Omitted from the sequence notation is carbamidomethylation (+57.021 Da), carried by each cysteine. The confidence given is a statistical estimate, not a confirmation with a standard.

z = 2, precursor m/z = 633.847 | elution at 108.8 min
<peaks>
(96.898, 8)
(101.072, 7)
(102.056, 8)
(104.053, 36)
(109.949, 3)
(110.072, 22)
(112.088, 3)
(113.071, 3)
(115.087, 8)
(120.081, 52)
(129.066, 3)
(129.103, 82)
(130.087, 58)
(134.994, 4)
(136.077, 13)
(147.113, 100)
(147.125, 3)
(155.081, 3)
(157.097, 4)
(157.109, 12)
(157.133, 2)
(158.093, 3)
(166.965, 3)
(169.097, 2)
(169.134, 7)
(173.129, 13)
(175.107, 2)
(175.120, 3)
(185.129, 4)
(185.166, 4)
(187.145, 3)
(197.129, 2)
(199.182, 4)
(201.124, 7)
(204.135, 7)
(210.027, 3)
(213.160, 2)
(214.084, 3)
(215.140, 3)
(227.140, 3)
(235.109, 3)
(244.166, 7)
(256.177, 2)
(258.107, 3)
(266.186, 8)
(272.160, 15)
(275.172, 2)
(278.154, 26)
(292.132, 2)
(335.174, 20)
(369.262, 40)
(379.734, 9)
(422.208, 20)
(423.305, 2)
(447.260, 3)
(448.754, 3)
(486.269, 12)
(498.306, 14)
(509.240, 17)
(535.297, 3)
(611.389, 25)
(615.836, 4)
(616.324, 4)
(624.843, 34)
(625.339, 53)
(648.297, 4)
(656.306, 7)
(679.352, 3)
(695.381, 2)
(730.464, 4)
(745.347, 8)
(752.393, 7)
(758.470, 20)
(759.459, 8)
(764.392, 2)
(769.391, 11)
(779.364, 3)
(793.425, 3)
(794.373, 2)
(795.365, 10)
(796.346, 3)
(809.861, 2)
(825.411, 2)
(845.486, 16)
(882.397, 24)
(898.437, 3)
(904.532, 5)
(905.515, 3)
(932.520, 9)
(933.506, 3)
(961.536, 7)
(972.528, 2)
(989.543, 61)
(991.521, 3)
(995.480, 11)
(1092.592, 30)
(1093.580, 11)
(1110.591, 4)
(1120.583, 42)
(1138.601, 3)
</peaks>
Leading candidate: RVLELFSSGMK
Match probability: 99%
Chemical formula: C56H95N15O16S
Calculated monoisotopic mass: 1265.6802 Da
Backbone bonds with an ion: 10 of 10
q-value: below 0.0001
From protein: N-acetyltransferase family 8 member 2 (Nat8f2, Q8CHQ9)
Residues whose order the peaks leave open: none
Assignments: 102.056 = imm E | 104.053 = imm M | 112.088 = imm R-17 | 120.081 = imm F | 129.103 = y1-18 | 130.087 = y1-17 | 147.113 = y1 | 185.166 = int(VL-28) | 213.160 = int(VL) | 235.109 = int(FS) | 256.177 = b2 | 278.154 = y2 | 335.174 = y3 | 369.262 = b3 | 379.734 = b6^2+ | 422.208 = y4 | 486.269 = b9-18^2+ | 498.306 = b4 | 509.240 = y5 | 611.389 = b5 | 624.843 = p-18^2+ | 625.339 = p-17^2+ | 656.306 = y6 | 769.391 = y7 | 845.486 = b7 | 898.437 = y8 | 904.532 = a8 | 932.520 = b8 | 989.543 = b9 | 1092.592 = a10 | 1110.591 = y10 | 1120.583 = b10

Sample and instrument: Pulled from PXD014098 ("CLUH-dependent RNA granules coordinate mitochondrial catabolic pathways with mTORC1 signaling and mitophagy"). The sample is from Mus musculus. The sample: material: primary hepatocytes; genotype: liver-specific Cluh knockout. Proteins were proteolysed with trypsin. Peptides were fragmented with HCD and the spectra were recorded on Q Exactive.